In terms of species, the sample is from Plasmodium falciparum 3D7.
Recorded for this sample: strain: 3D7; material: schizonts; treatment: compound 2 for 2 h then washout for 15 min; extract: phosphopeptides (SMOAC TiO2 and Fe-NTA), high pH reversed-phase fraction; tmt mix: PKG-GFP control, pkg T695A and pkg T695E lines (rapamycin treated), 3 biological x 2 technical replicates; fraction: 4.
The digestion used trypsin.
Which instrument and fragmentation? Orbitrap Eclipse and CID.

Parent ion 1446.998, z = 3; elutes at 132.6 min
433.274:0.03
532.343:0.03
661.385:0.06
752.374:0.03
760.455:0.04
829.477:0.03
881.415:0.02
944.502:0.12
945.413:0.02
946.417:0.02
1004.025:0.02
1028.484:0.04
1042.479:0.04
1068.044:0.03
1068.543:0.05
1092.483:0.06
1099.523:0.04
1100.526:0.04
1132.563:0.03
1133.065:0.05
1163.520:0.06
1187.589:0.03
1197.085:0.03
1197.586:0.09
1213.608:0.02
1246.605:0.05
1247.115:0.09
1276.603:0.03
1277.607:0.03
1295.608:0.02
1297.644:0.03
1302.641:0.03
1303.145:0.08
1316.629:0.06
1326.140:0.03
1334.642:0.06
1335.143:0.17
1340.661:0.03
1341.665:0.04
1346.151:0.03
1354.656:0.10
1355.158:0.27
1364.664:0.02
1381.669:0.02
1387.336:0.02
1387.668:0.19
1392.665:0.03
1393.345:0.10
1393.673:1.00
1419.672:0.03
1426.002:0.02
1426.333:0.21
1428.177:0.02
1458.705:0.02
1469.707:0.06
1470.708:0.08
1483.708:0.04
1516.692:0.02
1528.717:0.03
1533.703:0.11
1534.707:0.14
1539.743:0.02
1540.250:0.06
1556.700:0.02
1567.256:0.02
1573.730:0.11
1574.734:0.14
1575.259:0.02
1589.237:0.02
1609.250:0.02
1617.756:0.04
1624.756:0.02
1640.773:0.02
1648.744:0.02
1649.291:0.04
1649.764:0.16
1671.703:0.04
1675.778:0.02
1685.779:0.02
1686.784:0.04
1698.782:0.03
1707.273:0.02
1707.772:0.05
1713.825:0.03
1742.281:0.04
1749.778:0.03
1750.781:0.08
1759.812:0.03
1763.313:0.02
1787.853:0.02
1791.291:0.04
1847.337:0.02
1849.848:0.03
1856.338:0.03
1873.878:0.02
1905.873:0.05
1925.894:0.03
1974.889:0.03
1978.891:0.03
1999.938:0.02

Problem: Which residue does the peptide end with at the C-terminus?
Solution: R, arginine.

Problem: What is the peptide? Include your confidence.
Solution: [+304.2071]-QVEVS[+79.9663]DNEEAADK[+304.2071]EEEVTDEQLAFEM[+15.9949]FEFAR - high

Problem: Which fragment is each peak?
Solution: b1 = 433.274, b2 = 532.343, b3 = 661.385, y6-CH4SO = 752.374, b4 = 760.455, b5-H3PO4 = 829.477, y7-CH4SO = 881.415, b6-H3PO4 = 944.502, y7 = 945.413, y7 isotope = 946.417, y8-CH4SO = 1028.484, b6 = 1042.479, b14-H3PO4++ = 1068.044, b14-H3PO4++ isotope = 1068.543, y8 = 1092.483, y9-CH4SO = 1099.523, y9-CH4SO isotope = 1100.526, b15-H3PO4++ = 1132.563, b15-H3PO4++ isotope = 1133.065, y9 = 1163.520, b8-H3PO4 = 1187.589, b16-H3PO4++ = 1197.085, b16-H3PO4++ isotope = 1197.586, y10 = 1276.603, y10 isotope = 1277.607, b17++ = 1295.608, y19-CH4SO++ = 1302.641, y19-CH4SO++ isotope = 1303.145, b9-H3PO4 = 1316.629, y19-NH3++ = 1326.140, y19++ = 1334.642, y19++ isotope = 1335.143, y11-CH4SO = 1340.661, y11-CH4SO isotope = 1341.665, b19-H3PO4++ = 1354.656, b19-H3PO4++ isotope = 1355.158, b10-H3PO4 = 1387.668, b11-H3PO4 = 1458.705, y12-CH4SO = 1469.707, y12-CH4SO isotope = 1470.708, y12-NH3 = 1516.692, y12 = 1533.703, y12 isotope = 1534.707, b22-H3PO4++ = 1539.743, b22-H3PO4++ isotope = 1540.250, b12-H3PO4 = 1573.730, b12-H3PO4 isotope = 1574.734, b23-H3PO4++ = 1575.259, y13 = 1648.744, b12 = 1671.703, y14-CH4SO = 1685.779, y14-CH4SO isotope = 1686.784, y14 = 1749.778

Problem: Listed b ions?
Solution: b1, b2, b3, b4, b6, b12 and b17.

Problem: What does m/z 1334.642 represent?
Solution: The peak at m/z 1334.642 is assigned to y19++, which represents the last 19 residues (KEEEVTDEQLAFEMFEFAR), charge 2+.